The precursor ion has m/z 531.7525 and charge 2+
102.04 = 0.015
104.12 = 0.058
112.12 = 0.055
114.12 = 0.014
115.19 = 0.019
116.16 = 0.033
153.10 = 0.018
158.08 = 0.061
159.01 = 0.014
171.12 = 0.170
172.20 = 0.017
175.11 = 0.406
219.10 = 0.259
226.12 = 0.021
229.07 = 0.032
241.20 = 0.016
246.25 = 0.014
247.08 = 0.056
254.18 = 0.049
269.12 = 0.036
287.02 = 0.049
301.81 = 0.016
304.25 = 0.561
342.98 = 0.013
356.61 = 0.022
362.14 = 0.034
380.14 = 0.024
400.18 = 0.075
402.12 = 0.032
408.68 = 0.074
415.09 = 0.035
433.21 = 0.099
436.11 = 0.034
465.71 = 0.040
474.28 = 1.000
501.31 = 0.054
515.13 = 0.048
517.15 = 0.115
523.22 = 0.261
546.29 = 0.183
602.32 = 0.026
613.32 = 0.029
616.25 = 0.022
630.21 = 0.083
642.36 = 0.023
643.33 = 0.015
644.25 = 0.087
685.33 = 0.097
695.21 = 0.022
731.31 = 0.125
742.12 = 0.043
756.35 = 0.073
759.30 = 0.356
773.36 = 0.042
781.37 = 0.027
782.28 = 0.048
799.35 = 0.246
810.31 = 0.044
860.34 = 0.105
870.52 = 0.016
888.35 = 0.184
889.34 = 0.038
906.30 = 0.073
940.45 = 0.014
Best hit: DMNRLEER, 0.99
PTMs: none
Calculated mass: 1061.4924 Da
Precursor mass error: -1.8 ppm
Neutral mass: 1061.490 Da
Order not shown by the fragments: N3-R4
Labelled peaks: 474.28 is y7++; 304.25 is y2+; 175.11 is y1+; 759.30 is b6+; 219.10 is a2+; 799.35 is y6-NH3+; 888.35 is b7+; 546.29 is y4+; 731.31 is a6+; 517.15 is b4+; 860.34 is a7+; 433.21 is y3+; 685.33 is y5-NH3+; 630.21 is b5+; 408.68 is y6++; 158.08 is y1-NH3+; 104.12 is immonium M; 247.08 is b2+; 889.34 is b7+ iso1; 415.09 is y3-H2O+; 229.07 is b2-H2O+; 613.32 is b5-NH3+; 602.32 is a5+

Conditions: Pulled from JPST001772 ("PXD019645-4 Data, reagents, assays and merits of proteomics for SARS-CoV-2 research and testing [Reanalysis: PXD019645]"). Digestion: trypsin. Instrument for these spectra: Orbitrap Fusion Lumos. Fragments were measured at unit resolution, so match them within 0.5 m/z.